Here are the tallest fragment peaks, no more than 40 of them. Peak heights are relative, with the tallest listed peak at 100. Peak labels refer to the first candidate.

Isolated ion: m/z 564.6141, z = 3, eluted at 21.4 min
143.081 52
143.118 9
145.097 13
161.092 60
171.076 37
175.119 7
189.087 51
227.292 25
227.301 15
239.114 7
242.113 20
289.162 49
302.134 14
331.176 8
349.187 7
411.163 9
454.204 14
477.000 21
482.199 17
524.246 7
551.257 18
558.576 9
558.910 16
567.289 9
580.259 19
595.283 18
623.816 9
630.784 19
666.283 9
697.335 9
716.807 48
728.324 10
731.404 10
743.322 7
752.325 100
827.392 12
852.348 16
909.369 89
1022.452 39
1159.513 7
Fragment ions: [(731.404, "y6"), (623.816, "y11(2+)"), (697.335, "y12(2+)"), (143.118, "a2")]
Assignment: VAQM[Oxidation]TEDAVDAERLK, uncertain
Precursor neutral mass: 1690.820 Da

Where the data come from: The biological material was derived from Homo sapiens. The enzyme used for digestion was trypsin. The instrument in this experiment was Orbitrap Exploris 480; ions were fragmented by HCD.